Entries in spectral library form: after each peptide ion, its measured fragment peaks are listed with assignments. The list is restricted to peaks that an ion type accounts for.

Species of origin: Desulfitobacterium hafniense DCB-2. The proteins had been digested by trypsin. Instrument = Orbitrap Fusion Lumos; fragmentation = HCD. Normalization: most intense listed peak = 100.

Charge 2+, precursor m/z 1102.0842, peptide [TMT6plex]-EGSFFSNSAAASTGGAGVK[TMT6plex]
120.0817	9	F immonium
230.1720	100	cleaved tag
331.2209	21	a(1)
359.2162	30	b(1)
376.2793	55	y(1)
416.2383	18	b(2)
475.2761	24	a(3)
475.3485	11	y(2)
485.2601	6	b(3)-18
503.2711	43	b(3)
532.3708	29	y(3)
603.4085	12	y(4)
622.3454	37	a(4)
632.3305	5	b(4)-18
650.3407	39	b(4)
660.4301	11	y(5)
717.4518	19	y(6)
769.4152	19	a(5)
797.4105	21	b(5)
818.5005	12	y(7)
856.4469	6	a(6)
884.4435	11	b(6)
905.5333	14	y(8)
970.4907	4	a(7)
971.4952	5	a(7)+i
976.5707	9	y(9)
998.4868	17	b(7)
1047.6091	8	y(10)
1057.5242	8	a(8)
1058.5270	10	a(8)+i
1067.5103	4	b(8)-18
1085.5201	13	b(8)
1128.5596	6	a(9)
1129.5635	7	a(9)+i
1156.5577	10	b(9)
1227.5944	9	b(10)
Certainty: high

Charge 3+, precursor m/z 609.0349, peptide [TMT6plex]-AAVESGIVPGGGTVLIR
155.0829	5	int PG
175.1205	11	y(1)
212.1048	3	int PGG
230.1722	8	cleaved tag
269.1268	4	int PGGG
271.1788	2	y(2)-17
273.2149	2	a(1)
288.2055	2	y(2)
301.2101	6	b(1)
344.2527	2	a(2)
370.1755	4	int PGGGT
372.2480	16	b(2)
384.2640	2	y(3)-17
401.2908	3	y(3)
426.2625	1	y(9)-18(2+)
435.2677	15	y(9)(2+)
443.3222	4	a(3)
469.2447	4	int PGGGTV
471.3172	21	b(3)
500.3599	3	y(4)
572.3656	2	a(4)
600.3608	18	b(4)
601.4076	2	y(5)
658.4299	3	y(6)
659.3975	2	a(5)
669.3831	2	b(5)-18
687.3935	16	b(5)
715.4520	13	y(7)
716.4189	4	a(6)
726.4046	12	b(6)-18
744.4149	100	b(6)
754.4631	2	y(8)-18
772.4735	46	y(8)
829.5049	18	a(7)
851.5166	3	y(9)-18
852.5046	4	y(9)-17
857.5002	41	b(7)
869.5272	96	y(9)
956.5692	8	b(8)
968.5960	4	y(10)
Certainty: high

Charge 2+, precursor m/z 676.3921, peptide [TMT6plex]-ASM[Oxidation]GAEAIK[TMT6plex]
230.1726	38	cleaved tag
273.2154	12	a(1)
301.2107	14	b(1)
329.1492	1	int GAEA
360.2487	14	a(2)
376.2802	25	y(1)
388.2440	11	b(2)
471.2823	4	b(3)-64
489.3659	10	y(2)
528.3045	5	b(4)-64
560.4039	13	y(3)
599.3425	7	b(5)-64
644.3948	100	precursor-64(2+)
671.4373	1	y(4)-18
689.4479	6	y(4)
728.3865	17	b(6)-64
760.4861	4	y(5)
792.3856	2	b(6)
799.4244	16	b(7)-64
817.5080	9	y(6)
863.4236	2	b(7)
900.5461	5	y(7)-64
912.5099	8	b(8)-64
987.5789	8	y(8)-64
Certainty: high

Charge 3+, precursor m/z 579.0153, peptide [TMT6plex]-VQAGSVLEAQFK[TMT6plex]
101.0719	7	Q immonium
102.0559	5	E immonium
120.0819	12	F immonium
200.1048	7	int QA
213.1618	3	int VL
215.1411	8	int LE-28
230.1724	38	cleaved tag
243.1363	14	int LE
301.2467	5	a(1)
329.2419	13	b(1)
376.2796	75	y(1)
457.3017	21	b(2)
523.3495	83	y(2)
528.3397	14	b(3)
585.3618	26	b(4)
633.3983	3	y(3)-18
634.3826	22	y(3)-17
644.3994	17	a(5)
651.4091	33	y(3)
654.3837	49	b(5)-18
672.3943	100	b(5)
705.4202	5	y(4)-17
722.4469	30	y(4)
743.4683	22	a(6)
753.4530	24	b(6)-18
771.4634	99	b(6)
833.4786	4	y(5)-18
851.4907	15	y(5)
856.5529	3	a(7)
884.5487	27	b(7)
964.5761	4	y(6)
985.5959	3	a(8)
1013.5919	15	b(8)
1084.6294	4	b(9)
Certainty: high